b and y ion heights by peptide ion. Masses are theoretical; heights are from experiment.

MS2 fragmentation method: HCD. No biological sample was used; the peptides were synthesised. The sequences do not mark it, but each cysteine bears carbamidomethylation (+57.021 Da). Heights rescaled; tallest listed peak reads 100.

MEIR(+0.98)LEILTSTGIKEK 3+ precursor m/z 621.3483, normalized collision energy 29
147.113; 5 = y1
261.090; 100 = b2
276.155; 4 = y2
338.205; 6 = y6(2+)
374.174; 18 = b3
381.721; 10 = y7(2+)
387.197; 3 = b6(2+)
404.250; 14 = y3
432.245; 25 = y8(2+)
488.787; 16 = y9(2+)
545.329; 10 = y10(2+)
574.356; 24 = y5
609.851; 17 = y11(2+)
666.393; 58 = y12(2+)
675.404; 27 = y6
744.935; 25 = y13(2+)
762.436; 56 = y7
773.386; 20 = b6
801.477; 44 = y14(2+)
863.483; 88 = y8
865.999; 19 = y15(2+)
886.470; 13 = b7
976.567; 40 = y9
1089.651; 19 = y10
1218.694; 11 = y11
1331.778; 10 = y12

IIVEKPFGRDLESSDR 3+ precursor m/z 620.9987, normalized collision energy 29
175.119; 6 = y1
227.175; 18 = b2
326.244; 3 = b3
455.286; 2 = b4
639.807; 46 = y11(2+)
703.855; 24 = y12(2+)
768.376; 36 = y13(2+)
817.910; 100 = y14(2+)
843.938; 3 = b15(2+)
874.452; 9 = y15(2+)

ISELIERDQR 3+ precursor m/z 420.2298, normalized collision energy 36
175.119; 14 = y1
201.123; 3 = b2
287.656; 6 = y4(2+)
303.178; 100 = y2
330.166; 13 = b3
352.178; 1 = y5(2+)
408.720; 3 = y6(2+)
418.204; 4 = y3
443.250; 1 = b4
465.262; 8 = y7(2+)
529.783; 5 = y8(2+)
573.299; 21 = y9(2+)
574.306; 3 = y4

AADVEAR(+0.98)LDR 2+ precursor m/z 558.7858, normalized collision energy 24
143.081; 31 = b2
175.119; 9 = y1
258.108; 67 = b3
290.146; 19 = y2
357.177; 31 = b4
380.701; 3 = y6(2+)
403.230; 26 = y3
430.235; 8 = y7(2+)
486.219; 25 = b5
487.749; 12 = y8(2+)
523.267; 5 = y9(2+)
557.257; 13 = b6
560.315; 22 = y4
631.352; 53 = y5
714.342; 3 = b7
760.395; 100 = y6
827.426; 2 = b8
859.463; 24 = y7
974.490; 37 = y8
1045.527; 2 = y9

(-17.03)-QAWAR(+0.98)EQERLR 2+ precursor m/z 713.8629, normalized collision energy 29
175.119; 87 = y1
288.203; 31 = y2
351.206; 14 = y5(2+)
369.156; 100 = b3
415.728; 51 = y6(2+)
440.193; 66 = b4
444.304; 53 = y3
597.278; 14 = b5
622.828; 11 = y9(2+)
701.405; 39 = y5
830.448; 17 = y6
1252.607; 34 = b10

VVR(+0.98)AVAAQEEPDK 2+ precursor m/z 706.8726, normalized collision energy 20
147.113; 3 = y1
199.144; 45 = b2
262.140; 1 = y2
356.229; 46 = b3
359.193; 59 = y3
427.266; 38 = b4
488.235; 19 = y4
526.335; 34 = b5
597.372; 19 = b6
607.804; 100 = y11(2+)
617.278; 14 = y5
657.338; 12 = y12(2+)
668.409; 10 = b7
745.336; 23 = y6
796.468; 6 = b8
816.373; 42 = y7
887.411; 74 = y8
925.510; 9 = b9
986.479; 38 = y9
1054.553; 20 = b10
1057.516; 64 = y10
1214.601; 12 = y11
1266.632; 1 = b12

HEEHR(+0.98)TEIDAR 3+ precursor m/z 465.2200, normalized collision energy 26
175.119; 4 = y1
246.156; 100 = y2
267.109; 30 = b2
345.651; 17 = b5(2+)
352.682; 4 = y6(2+)
361.183; 14 = y3
396.175; 9 = b6(2+)
431.225; 4 = y7(2+)
460.696; 13 = b7(2+)
474.267; 26 = y4
499.754; 2 = y8(2+)
517.239; 2 = b8(2+)
533.210; 17 = b4
574.752; 25 = b9(2+)
603.310; 31 = y5
628.797; 6 = y10(2+)
690.295; 1 = b5
704.357; 72 = y6
861.442; 2 = y7

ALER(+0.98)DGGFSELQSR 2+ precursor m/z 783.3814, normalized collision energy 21
175.119; 14 = y1
185.128; 30 = b2
262.151; 59 = y2
314.171; 30 = b3
390.210; 47 = y3
471.256; 28 = b4
503.294; 46 = y4
586.283; 39 = b5
626.799; 42 = y11(2+)
632.336; 25 = y5
643.305; 7 = b6
691.321; 100 = y12(2+)
700.326; 9 = b7
719.368; 88 = y6
747.863; 10 = y13(2+)
847.394; 22 = b8
866.437; 30 = y7
923.458; 26 = y8
934.427; 8 = b9
980.480; 71 = y9
1063.469; 16 = b10
1095.506; 87 = y10
1176.553; 16 = b11
1252.592; 18 = y11
1304.612; 18 = b12
1381.634; 5 = y12
1391.644; 5 = b13

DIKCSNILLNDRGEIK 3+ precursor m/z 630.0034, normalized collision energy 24
147.113; 13 = y1
229.118; 10 = b2
260.197; 45 = y2
301.685; 16 = y5(2+)
357.213; 3 = b3
416.205; 3 = b7(2+)
472.747; 5 = b8(2+)
517.244; 5 = b4
529.304; 6 = y9(2+)
585.846; 2 = y10(2+)
642.867; 2 = y11(2+)
686.383; 23 = y12(2+)
718.319; 5 = b6
766.398; 100 = y13(2+)
814.907; 76 = b14(2+)
830.446; 64 = y14(2+)
831.432; 23 = y7
871.449; 16 = b15(2+)
944.516; 11 = y8
1057.600; 2 = y9
1286.641; 5 = b11

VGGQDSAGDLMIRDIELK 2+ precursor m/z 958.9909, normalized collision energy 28
147.113; 17 = y1
260.197; 99 = y2
342.177; 20 = b4
457.204; 20 = b5
502.324; 60 = y4
708.333; 17 = b14(2+)
730.893; 79 = y13(2+)
773.452; 23 = y6
787.322; 19 = b9
829.396; 76 = b16(2+)
880.946; 95 = y16(2+)
909.457; 90 = y17(2+)
1017.576; 22 = y8
1130.660; 70 = y9
1300.631; 18 = b13
1302.709; 100 = y11
1373.746; 58 = y12
1415.658; 50 = b14
1460.778; 62 = y13
1575.805; 46 = y14
1657.785; 63 = b16

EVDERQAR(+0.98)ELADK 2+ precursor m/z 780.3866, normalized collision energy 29
147.113; 52 = y1
229.118; 7 = b2
262.140; 83 = y2
333.177; 56 = y3
446.261; 52 = y4
544.296; 7 = y9(2+)
557.760; 23 = b9(2+)
575.304; 62 = y5
608.818; 100 = y10(2+)
614.302; 8 = b10(2+)
629.289; 7 = b5
666.331; 6 = y11(2+)
707.334; 9 = b12(2+)
715.865; 12 = y12(2+)
757.348; 8 = b6
828.385; 18 = b7
985.470; 23 = b8
1114.512; 38 = b9
1227.596; 28 = b10
1413.661; 34 = b12

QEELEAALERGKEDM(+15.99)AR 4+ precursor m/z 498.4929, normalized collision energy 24
258.108; 6 = b2
326.831; 2 = y8(3+)
369.845; 2 = y9(3+)
387.151; 2 = b3
393.191; 2 = y3
407.540; 11 = y10(3+)
431.219; 21 = y11(3+)
454.898; 99 = y12(3+)
489.743; 20 = y8(2+)
497.912; 100 = y13(3+)
500.235; 1 = b4
535.607; 67 = y14(3+)
554.264; 10 = y9(2+)
578.621; 43 = y15(3+)
610.806; 19 = y10(2+)
621.635; 6 = y16(3+)
629.278; 2 = b5
646.325; 19 = y11(2+)
681.843; 22 = y12(2+)
700.315; 2 = b6
746.365; 10 = y13(2+)
802.907; 2 = y14(2+)

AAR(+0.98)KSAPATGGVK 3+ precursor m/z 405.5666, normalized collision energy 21
143.081; 13 = b2
147.113; 4 = y1
231.140; 7 = y5(2+)
293.669; 7 = b6(2+)
300.167; 4 = b3
303.203; 2 = y3
315.184; 100 = y7(2+)
342.195; 5 = b7(2+)
350.703; 2 = y8(2+)
360.224; 16 = y4
377.714; 4 = b8(2+)
394.219; 11 = y9(2+)
428.238; 1 = b9(2+)
458.267; 21 = y10(2+)
461.272; 33 = y5
515.294; 9 = b5
532.309; 24 = y6
536.809; 31 = y11(2+)
572.328; 13 = y12(2+)
586.331; 20 = b6
629.362; 41 = y7
700.399; 2 = y8
754.421; 3 = b8
787.431; 5 = y9
915.526; 1 = y10